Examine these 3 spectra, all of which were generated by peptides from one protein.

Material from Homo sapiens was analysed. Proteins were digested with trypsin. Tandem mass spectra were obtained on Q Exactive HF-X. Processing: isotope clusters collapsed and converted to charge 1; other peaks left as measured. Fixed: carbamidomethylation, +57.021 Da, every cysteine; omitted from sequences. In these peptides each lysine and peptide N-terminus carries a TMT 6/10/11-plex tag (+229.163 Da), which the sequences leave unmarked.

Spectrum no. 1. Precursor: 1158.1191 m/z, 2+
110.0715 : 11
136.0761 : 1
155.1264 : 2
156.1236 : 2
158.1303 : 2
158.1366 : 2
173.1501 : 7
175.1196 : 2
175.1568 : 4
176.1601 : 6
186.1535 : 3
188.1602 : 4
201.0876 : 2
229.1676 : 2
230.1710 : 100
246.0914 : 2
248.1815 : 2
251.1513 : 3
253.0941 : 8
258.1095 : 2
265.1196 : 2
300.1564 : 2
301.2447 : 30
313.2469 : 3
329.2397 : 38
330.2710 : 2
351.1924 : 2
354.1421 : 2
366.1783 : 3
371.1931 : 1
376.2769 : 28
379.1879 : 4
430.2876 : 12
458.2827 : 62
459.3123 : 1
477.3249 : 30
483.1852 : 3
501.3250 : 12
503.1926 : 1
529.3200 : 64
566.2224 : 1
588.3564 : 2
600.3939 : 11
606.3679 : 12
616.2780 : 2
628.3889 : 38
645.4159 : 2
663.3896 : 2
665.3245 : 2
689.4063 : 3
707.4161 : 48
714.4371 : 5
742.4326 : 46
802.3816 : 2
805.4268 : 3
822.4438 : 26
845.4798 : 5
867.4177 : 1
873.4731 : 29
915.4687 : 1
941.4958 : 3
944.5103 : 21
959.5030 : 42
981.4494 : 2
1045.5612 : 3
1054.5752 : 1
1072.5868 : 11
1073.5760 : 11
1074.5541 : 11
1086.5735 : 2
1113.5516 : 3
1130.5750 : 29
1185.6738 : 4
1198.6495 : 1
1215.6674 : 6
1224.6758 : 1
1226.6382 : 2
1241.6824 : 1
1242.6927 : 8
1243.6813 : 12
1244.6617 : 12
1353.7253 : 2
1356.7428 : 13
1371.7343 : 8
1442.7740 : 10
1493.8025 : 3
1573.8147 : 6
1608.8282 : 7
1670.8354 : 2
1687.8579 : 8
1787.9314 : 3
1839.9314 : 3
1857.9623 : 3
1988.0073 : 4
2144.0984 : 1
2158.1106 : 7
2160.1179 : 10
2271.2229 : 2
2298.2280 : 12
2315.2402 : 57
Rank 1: VEAVNMAEGIIHDTETK
Assignment confidence: very high
Peak labels: imm(H) = 110.07, int(EA) = 201.09, cleaved tag = 230.17, int(NM) = 246.09, int(IH) = 251.15, int(HD) = 253.09, int(AEG) = 258.11, int(EAV) = 300.16, a1 = 301.24, b1 = 329.24, int(HDT) = 354.14, int(IHD) = 366.18, int(AEGI) = 371.19, y1 = 376.28, a2 = 430.29, b2 = 458.28, y2-H2O = 459.31, y2 = 477.32, int(HDTE) = 483.19, a3 = 501.33, b3 = 529.32, y3-H2O = 588.36, a4 = 600.39, y3 = 606.37, b4 = 628.39, y4-H2O = 689.41, y4 = 707.42, a5 = 714.44, b5 = 742.43, y5 = 822.44, a6 = 845.48, b6 = 873.47, y6-H2O = 941.50, b7 = 944.51, y6 = 959.50, y7-H2O = 1054.58, y7 = 1072.59, b9-NH3 = 1113.55, b9 = 1130.58, y8 = 1185.67, y9-H2O = 1224.68, b10-NH3 = 1226.64, y9 = 1242.69, y10-H2O = 1353.73, b11 = 1356.74, y10 = 1371.73, y11 = 1442.77, b12 = 1493.80, y12 = 1573.81, b13 = 1608.83, y13-NH3 = 1670.84, y13 = 1687.86, y15 = 1857.96, p = 2315.24

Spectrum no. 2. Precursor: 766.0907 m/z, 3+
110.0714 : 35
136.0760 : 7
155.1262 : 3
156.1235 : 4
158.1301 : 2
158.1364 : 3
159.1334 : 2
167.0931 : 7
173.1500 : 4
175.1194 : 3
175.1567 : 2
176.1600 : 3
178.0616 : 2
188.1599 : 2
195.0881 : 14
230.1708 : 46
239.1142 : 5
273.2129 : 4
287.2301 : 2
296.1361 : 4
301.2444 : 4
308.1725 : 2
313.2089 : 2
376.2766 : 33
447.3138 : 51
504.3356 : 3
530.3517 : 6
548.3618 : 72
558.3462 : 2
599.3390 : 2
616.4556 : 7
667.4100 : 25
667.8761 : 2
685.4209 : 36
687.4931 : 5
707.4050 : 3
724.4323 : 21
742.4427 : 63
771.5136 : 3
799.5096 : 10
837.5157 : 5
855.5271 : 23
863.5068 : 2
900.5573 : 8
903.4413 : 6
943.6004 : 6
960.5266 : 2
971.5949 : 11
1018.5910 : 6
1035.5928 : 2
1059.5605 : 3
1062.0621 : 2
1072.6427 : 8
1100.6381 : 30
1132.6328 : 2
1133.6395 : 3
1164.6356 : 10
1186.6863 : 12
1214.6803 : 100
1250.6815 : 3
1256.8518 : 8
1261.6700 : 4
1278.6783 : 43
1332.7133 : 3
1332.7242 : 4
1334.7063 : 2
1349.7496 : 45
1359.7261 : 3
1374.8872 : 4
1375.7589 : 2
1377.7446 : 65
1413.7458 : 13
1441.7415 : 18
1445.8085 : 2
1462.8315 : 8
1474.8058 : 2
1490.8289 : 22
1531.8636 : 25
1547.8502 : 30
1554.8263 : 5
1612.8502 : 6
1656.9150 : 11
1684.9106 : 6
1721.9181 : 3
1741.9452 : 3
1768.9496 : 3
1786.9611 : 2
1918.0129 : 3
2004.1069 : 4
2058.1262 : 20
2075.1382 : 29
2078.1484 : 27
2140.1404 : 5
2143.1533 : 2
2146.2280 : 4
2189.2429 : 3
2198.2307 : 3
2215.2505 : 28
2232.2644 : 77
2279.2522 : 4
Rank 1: M[Oxidation]KETAENYLGHTAK
Assignment confidence: very high
Peak labels: imm(H) = 110.07, imm(Y) = 136.08, cleaved tag = 230.17, int(GHT) = 296.14, int(LGH) = 308.17, y1 = 376.28, y2 = 447.31, y3-H2O = 530.35, y3 = 548.36, y4-H2O = 667.41, y4 = 685.42, y5-H2O = 724.43, y5 = 742.44, b3-CH4SO = 799.51, y6-H2O = 837.52, y6 = 855.53, b3 = 863.51, b4-CH4SO = 900.56, y13^2 = 960.53, b5-CH4SO = 971.59, y7 = 1018.59, b5 = 1035.59, b6-CH4SO = 1100.64, y8 = 1132.63, y8 M+1 = 1133.64, b6 = 1164.64, b7-CH4SO = 1214.68, a7 = 1250.68, y9 = 1261.67, b7 = 1278.68, y10 = 1332.71, b8-CH4SO = 1377.74, a8 = 1413.75, b8 = 1441.74, b9-CH4SO = 1490.83, b10-CH4SO = 1547.85, b9 = 1554.83, b11-CH4SO = 1684.91

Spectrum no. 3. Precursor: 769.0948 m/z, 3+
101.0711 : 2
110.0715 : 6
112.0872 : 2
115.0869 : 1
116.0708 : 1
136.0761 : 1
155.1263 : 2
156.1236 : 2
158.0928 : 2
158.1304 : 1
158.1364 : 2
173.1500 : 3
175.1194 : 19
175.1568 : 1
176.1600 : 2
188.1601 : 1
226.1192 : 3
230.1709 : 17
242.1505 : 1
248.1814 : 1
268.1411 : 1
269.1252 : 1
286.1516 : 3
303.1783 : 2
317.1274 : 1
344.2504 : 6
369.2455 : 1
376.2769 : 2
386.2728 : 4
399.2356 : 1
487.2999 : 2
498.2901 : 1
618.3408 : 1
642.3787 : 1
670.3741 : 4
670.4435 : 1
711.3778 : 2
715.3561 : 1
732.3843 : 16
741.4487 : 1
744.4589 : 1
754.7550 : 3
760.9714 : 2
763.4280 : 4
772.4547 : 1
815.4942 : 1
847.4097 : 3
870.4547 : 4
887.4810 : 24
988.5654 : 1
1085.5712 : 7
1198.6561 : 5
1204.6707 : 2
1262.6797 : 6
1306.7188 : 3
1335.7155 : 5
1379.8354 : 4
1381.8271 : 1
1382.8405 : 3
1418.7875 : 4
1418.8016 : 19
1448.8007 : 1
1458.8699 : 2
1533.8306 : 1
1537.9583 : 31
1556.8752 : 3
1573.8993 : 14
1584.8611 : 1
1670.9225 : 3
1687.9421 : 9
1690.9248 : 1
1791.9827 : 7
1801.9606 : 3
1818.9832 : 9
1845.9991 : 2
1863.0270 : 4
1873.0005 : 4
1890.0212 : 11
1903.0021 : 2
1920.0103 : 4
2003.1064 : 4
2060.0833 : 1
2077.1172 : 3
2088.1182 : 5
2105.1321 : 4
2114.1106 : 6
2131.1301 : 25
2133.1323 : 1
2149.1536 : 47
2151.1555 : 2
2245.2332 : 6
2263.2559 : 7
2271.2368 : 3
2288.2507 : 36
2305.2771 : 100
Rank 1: RETGVDLTKDNMALQR
Assignment confidence: very high
Peak labels: imm(Q) = 101.07, imm(R-NH3) = 112.09, y1-NH3 = 158.09, y1 = 175.12, cleaved tag = 230.17, y2-NH3 = 286.15, y2 = 303.18, int(NMA) = 317.13, b1 = 386.27, y3-NH3 = 399.24, y4 = 487.30, b2-NH3 = 498.29, y5 = 618.34, y6-NH3 = 715.36, y6 = 732.38, a5 = 744.46, p-NH3^3 = 763.43, b5 = 772.45, y7 = 847.41, b6-NH3 = 870.45, b6 = 887.48, y8 = 1204.67, y10 = 1418.80, b9 = 1458.87, y11 = 1533.83, b10-NH3 = 1556.88, b10 = 1573.90, b11-NH3 = 1670.92, b11 = 1687.94, b12-NH3 = 1801.96, b12 = 1818.98, b13-NH3 = 1873.00, b13 = 1890.02, y15 = 1920.01, b14 = 2003.11, p = 2305.28

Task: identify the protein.
Stress-70 protein, mitochondrial (HSPA9, P38646).

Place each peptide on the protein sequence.
MKETAENYLGHTAK (174-187), RETGVDLTKDNMALQR (292-307), VEAVNMAEGIIHDTETK (579-595).

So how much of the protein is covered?
Together they cover 47 out of 679 residues (7%).